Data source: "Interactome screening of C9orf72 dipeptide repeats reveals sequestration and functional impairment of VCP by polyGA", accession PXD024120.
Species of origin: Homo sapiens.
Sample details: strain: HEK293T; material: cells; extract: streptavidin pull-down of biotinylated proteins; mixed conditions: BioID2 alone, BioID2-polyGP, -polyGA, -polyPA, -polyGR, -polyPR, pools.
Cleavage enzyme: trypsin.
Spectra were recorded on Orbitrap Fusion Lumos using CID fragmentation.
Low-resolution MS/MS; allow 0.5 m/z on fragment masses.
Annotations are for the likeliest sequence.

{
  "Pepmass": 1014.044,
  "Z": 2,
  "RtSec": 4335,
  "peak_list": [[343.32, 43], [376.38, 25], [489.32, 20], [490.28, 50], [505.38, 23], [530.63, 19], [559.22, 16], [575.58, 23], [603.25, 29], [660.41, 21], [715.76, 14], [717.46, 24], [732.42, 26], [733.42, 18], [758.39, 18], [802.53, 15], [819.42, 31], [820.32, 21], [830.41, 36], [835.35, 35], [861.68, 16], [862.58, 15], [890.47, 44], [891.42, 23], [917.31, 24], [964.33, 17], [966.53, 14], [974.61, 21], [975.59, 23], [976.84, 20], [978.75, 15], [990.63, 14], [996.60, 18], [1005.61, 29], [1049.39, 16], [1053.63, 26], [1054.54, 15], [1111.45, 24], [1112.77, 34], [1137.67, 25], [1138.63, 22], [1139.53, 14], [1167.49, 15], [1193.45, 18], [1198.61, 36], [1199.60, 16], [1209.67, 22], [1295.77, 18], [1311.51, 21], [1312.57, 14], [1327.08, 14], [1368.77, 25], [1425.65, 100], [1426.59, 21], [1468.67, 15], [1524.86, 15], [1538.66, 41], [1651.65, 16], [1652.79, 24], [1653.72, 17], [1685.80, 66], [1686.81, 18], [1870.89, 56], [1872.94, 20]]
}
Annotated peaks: 376.38: y1, 505.38: y2, 732.42: y4, 974.61: y6, 1137.67: y7, 1468.67: y10, 343.32: b1, 559.22: b3, 819.42: b5, 890.47: b6, 1053.63: b7, 1295.77: b9, 660.41: y9-H2O++, 820.32: b5 13C, 891.42: b6 13C, 1054.54: b7 13C, 1138.63: y7 13C
Proposed peptides:
1. [+229.1629]-LSEMEAYLENIEK[+229.1629] (confidence 99%)
Elemental formula: C84[13C]8H149N17[15N]2O29S; Bond coverage: 8 of 12; From protein: U3 small nucleolar ribonucleoprotein protein MPP10 (MPHOSPH10, O00566); Residues: 207-219; Taxon: Homo sapiens; Precursor neutral mass: 2026.073 Da